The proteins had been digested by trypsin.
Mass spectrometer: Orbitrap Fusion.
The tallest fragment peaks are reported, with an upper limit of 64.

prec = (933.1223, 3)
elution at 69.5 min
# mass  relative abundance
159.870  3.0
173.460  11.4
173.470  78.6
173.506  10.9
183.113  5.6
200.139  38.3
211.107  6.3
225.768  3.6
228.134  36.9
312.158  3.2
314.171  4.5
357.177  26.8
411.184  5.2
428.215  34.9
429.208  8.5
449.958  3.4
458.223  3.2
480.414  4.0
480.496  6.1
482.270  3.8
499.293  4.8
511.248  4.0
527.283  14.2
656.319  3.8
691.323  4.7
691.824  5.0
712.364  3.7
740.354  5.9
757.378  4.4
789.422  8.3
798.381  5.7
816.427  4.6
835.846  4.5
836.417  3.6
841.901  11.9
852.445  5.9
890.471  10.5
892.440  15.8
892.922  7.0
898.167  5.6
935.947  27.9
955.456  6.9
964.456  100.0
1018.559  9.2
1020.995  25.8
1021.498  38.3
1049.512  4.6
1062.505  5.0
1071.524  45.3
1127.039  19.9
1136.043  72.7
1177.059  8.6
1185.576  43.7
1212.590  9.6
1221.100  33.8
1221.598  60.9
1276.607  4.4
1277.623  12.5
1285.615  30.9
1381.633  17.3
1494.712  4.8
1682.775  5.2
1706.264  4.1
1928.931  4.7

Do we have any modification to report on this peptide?
Yes. What should be reported: carboxymethylation on C15.

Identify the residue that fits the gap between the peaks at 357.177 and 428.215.
The peaks are 71.038 apart, matching alanine (A) with residue mass 71.037.

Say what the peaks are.
y7 at 789.42; y8 +T at 890.47; y9 +K at 1018.56; y12 +C[+58.0055]SD at 1381.63; y12++ at 691.32; y13 +I at 1494.71; y14++ +T at 798.38; y15 +S at 1682.78; y15++ at 841.90; y16++ +T at 892.44; y17++ +S at 935.95; y18++ +G at 964.46; y19++ +L at 1021.00; y20++ +T at 1071.52; y21++ +E at 1136.04; y22++ +V at 1185.58; y23++ +A at 1221.10; y24++ +E at 1285.62; b2 +NL at 228.13; b3 +E at 357.18; b4 +A at 428.22; b5 +V at 527.28; b6 +E at 656.32; b7 +T at 757.38; y18-H2O++ at 955.46; y20-H2O++ at 1062.51; y21-H2O++ at 1127.04; y22-NH3++ at 1177.06; y23-NH3++ at 1212.59; y24-H2O++ at 1276.61; b2-NH3 at 211.11; b4-NH3 at 411.18; b7-NH3 at 740.35; b8-H2O at 852.45; a2 at 200.14; internal-LEA at 314.17; y12++ iso1 at 691.82; y19++ iso1 at 1021.50; y23++ iso1 at 1221.60

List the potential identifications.
NLEAVETLGSTSTIC[+58.0055]SDKTGTLTQNR (prob. 0.99)

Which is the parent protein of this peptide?
Sodium/potassium-transporting ATPase subunit alpha-1 (ATP1A1, P05024), residues 358 to 383; the same sequence is also encoded elsewhere (other genes: 61).

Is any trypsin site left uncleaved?
Missed cleavages: 1; C-terminal to K18.

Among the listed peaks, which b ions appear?
b2, b3, b4, b5, b6 and b7.

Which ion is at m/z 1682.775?
Identity of m/z 1682.775: y15 - the last 15 residues (STICSDKTGTLTQNR), charge 1+.